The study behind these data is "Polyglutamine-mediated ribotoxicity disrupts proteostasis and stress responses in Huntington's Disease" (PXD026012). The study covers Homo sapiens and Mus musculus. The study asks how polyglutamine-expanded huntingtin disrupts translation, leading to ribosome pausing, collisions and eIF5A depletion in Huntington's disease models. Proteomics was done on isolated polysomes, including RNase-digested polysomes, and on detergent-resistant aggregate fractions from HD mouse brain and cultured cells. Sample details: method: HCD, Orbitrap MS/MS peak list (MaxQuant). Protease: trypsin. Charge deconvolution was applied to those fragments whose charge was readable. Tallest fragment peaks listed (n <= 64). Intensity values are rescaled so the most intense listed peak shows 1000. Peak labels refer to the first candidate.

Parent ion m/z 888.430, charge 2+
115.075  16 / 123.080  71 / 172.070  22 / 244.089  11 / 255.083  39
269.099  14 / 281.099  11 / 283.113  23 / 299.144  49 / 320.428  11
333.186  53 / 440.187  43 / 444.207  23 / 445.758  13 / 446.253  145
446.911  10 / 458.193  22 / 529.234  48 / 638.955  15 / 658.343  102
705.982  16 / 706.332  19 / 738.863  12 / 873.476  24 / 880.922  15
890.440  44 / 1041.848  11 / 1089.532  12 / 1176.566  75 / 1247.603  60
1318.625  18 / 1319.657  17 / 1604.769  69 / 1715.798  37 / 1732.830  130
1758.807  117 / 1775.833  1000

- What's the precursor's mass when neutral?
  Result 1774.845 Da; calc: (m/z − 1.00728) × 2.

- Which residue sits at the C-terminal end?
  Arginine, R.

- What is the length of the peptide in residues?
  A total of 17 residues.

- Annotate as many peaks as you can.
  y(3) at 333.186; y(6) at 658.343; y(8) at 873.476; y(10) at 1089.532; y(11) at 1176.566; y(12) at 1247.603; y(13) at 1318.625; y(15)^2 at 738.863; y(16) at 1604.769; b(1) at 172.070; b(4) at 458.193; b(5) at 529.234; b(4)-H2O at 440.187; precursor at 1775.833

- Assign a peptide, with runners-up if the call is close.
  [+43.0058]-QQSAAASTDSKPIDASR
Certainty: 90%
Competing matches: none

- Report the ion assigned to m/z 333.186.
  What appears at m/z 333.186 is y(3), namely the last 3 residues (ASR), charge 1+.

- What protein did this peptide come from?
  Aminoacyl tRNA synthase complex-interacting multifunctional protein 1 (Aimp1, P31230, Mus musculus), residues 136 to 152.